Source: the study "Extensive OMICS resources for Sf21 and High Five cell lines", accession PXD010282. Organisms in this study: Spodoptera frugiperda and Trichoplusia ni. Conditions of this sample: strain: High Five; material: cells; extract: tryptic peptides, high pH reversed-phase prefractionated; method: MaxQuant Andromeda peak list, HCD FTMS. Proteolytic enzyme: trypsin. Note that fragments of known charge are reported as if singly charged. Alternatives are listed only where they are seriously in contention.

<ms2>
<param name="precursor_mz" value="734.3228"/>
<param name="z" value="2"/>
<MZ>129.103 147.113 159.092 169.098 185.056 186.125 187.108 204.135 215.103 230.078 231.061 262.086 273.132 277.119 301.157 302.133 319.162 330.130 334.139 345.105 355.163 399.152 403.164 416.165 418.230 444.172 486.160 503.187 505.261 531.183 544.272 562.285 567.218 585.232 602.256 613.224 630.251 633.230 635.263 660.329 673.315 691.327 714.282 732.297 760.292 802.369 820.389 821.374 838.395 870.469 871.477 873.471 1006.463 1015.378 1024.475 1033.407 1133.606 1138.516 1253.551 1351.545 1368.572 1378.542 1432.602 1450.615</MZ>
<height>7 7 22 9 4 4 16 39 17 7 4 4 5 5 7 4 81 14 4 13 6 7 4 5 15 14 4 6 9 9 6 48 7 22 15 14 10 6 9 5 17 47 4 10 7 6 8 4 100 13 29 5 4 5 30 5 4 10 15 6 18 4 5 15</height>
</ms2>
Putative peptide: VDDNWFEGSVN[+0.9840]GK
Chance of being right: 0.99
Modifications: deamidation on N11; Molecular formula: C64H90N16O24; Precursor mass error: -0.2 ppm; Share of listed intensity explained: 76%; Backbone bonds with an ion: 12 of 12; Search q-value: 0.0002; Protein's organism: Trichoplusia ni; Residues the ladder does not order: none
Matched peaks: 129.10 [y1-H2O]; 147.11 [y1]; 159.09 [immonium W]; 186.13 [y2-H2O]; 187.11 [a2]; 204.14 [y2]; 215.10 [b2]; 230.08 [DN internal]; 231.06 [DD internal]; 273.13 [y6-NH3^2]; 277.12 [FE internal]; 302.13 [a3]; 319.16 [y3]; 330.13 [b3]; 334.14 [FEG internal]; 345.11 [DDN internal]; 418.23 [y4]; 444.17 [b4]; 505.26 [y5]; 531.18 [DDNW internal]; 544.27 [y6-H2O]; 562.29 [y6]; 602.26 [a5]; 613.22 [b5-NH3]; 630.25 [b5]; 673.32 [y7-H2O]; 691.33 [y7]; 760.29 [b6-NH3]; 820.39 [y8-H2O]; 821.37 [y8-NH3]; 838.40 [y8]; 1006.46 [y9-H2O]; 1024.48 [y9]; 1138.52 [y10]; 1253.55 [y11]; 1351.55 [y12-NH3]; 1368.57 [y12]